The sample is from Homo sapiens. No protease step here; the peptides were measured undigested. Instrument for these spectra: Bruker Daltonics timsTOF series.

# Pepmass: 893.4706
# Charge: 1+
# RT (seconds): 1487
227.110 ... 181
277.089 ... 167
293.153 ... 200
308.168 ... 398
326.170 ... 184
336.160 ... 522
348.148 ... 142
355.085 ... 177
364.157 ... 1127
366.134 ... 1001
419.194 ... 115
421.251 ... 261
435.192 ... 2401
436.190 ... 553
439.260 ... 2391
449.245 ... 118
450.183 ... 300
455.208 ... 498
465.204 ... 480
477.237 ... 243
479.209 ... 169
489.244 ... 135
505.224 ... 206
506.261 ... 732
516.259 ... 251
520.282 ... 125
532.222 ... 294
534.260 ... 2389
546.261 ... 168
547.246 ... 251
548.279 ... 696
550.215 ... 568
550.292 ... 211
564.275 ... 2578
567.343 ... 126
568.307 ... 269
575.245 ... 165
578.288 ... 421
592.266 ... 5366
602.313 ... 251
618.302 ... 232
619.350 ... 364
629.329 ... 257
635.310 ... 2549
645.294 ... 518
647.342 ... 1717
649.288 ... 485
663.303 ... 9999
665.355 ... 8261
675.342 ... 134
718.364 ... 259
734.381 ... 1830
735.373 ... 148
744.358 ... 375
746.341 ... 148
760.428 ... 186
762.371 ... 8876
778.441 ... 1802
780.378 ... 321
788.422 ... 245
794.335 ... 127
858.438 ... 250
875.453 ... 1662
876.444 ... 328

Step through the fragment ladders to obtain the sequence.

Precursor at m/z 893.4706 and 1+, hence neutral mass 892.463 Da.

y series, read from the C-terminus, beginning at water plus a proton (19.018):
y? 439.260: +420.242 = a gap, left open
y? 568.307: +129.047 = E
y? 665.355: +97.048 = P
y? 778.441: +113.086 = L/I
MH+ minus the last y ion: 115.03 = D

b ions read from the N-terminal end; the starting point is a proton (1.007):
b? 326.170: +325.163 = a gap, left open
b? 455.208: +129.038 = E
b? 592.266: +137.058 = H
b? 663.303: +71.037 = A
b? 762.371: +99.068 = V
Taking water and the last b ion from MH+ leaves 113.09 = L/I

Result: DLPEHAVL, 892.465 Da (calculated). These steps cannot tell L from I.

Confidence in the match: near certain, 99%
Explained peaks: 308.168 int. HAV; 326.170 b3; 364.157 int. PEH; 421.251 y4-H2O; 435.192 int. PEHA; 436.190 int. PEHA isotope; 439.260 y4; 455.208 b4; 477.237 int. LPEH; 534.260 int. PEHAV; 550.292 y5-H2O; 564.275 a5; 568.307 y5; 592.266 b5; 635.310 a6; 645.294 b6-H2O; 647.342 y6-H2O; 663.303 b6; 665.355 y6; 734.381 a7; 735.373 a7 isotope; 744.358 b7-H2O; 760.428 y7-H2O; 762.371 b7; 778.441 y7; 875.453 precursor-H2O; 876.444 precursor-NH3